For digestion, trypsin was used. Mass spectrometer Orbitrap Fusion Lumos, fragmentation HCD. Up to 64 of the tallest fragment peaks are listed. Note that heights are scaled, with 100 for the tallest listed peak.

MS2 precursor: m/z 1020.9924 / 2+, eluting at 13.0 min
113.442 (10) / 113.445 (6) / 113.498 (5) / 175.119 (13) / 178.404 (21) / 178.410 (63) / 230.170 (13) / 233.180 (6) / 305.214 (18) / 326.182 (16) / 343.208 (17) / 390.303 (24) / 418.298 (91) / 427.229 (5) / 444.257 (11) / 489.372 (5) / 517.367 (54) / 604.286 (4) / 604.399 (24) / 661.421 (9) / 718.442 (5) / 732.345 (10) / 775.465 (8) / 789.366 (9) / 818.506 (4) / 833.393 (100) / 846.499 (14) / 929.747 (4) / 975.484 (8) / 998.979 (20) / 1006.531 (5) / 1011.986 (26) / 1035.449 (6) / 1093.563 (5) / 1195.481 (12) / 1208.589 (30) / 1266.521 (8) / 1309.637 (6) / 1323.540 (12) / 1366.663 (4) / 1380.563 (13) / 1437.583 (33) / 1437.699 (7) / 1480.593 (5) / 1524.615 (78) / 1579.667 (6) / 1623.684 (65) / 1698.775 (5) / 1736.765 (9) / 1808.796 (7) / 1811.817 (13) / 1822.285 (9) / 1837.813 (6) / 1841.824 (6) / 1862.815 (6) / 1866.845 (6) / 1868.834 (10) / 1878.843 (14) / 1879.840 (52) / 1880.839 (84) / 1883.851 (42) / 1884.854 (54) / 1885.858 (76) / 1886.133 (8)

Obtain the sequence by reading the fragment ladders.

Precursor record: m/z 1020.9924 | charge 2+ | neutral mass 2039.970 Da.

y series from the C-terminal end, starting value H2O + H+ (19.018):
y1 175.119: +156.101 = R
y3 343.208: +168.089 = a gap that fits A + P (order open)
y4 444.257: +101.049 = T
y5 604.286: +160.029 = C(+57.02)
y? 732.345: +128.059 = a gap that fits Q, or A + G (order open)
y? 833.393: +101.048 = T
y? 1035.449: +202.056 = a gap that fits D + S (order open)
y? 1195.481: +160.032 = C(+57.02)
y? 1266.521: +71.040 = A
y? 1323.540: +57.019 = G
y? 1380.563: +57.023 = G
y? 1437.583: +57.020 = G
y? 1524.615: +87.032 = S
y? 1623.684: +99.069 = V
End of the y ladder to MH+: 417.29 = L/I with the terminal +304.21

b ladder from the N-terminus, baseline proton = 1.007:
b1 418.298: +417.291 = L/I with the terminal +304.21
b2 517.367: +99.069 = V
b3 604.399: +87.032 = S
b4 661.421: +57.022 = G
b5 718.442: +57.021 = G
b6 775.465: +57.023 = G
b7 846.499: +71.034 = A
b8 1006.531: +160.032 = C(+57.02)
b9 1093.563: +87.032 = S
b10 1208.589: +115.026 = D
b11 1309.637: +101.048 = T
b12 1366.663: +57.026 = G
b13 1437.699: +71.036 = A
b15 1698.775: +261.076 = a gap that fits C(+57.02) + T, or M(+15.99) + N (order open)
Mass difference, last b ion to MH+ minus H2O: 324.19 = an unassigned stretch

Together the steps give [TMTpro]-LVSGGGAC[Carbamidomethyl]SDTGAC[Carbamidomethyl]T<168.089>R, with each open stretch written as its mass. I and L are not distinguished.

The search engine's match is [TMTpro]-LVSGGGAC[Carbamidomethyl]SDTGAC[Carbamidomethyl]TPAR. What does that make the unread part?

The gap of 168.089 is PA, calculated 168.090.
Peptide mass: 2039.969 Da (calculated).

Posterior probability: 0.99
Explained peaks:
y8	833.39
b1	418.30
y16	1524.62
y17	1623.68
b2	517.37
y15	1437.58
b10	1208.59
p-H2O^2	1011.99
a1	390.30
b3	604.40
cleaved tag	305.21
y3	343.21
y3-NH3	326.18
b7	846.50
y14	1380.56
y1	175.12
y11	1195.48
y13	1323.54
y4	444.26
y7	732.35
b4	661.42
y12	1266.52
b6	775.47
b13	1437.70
y10	1035.45
b11	1309.64
a2	489.37
y4-NH3	427.23
b8	1006.53
b5	718.44
b15	1698.78
b9	1093.56
a7	818.51
b12	1366.66
y5	604.29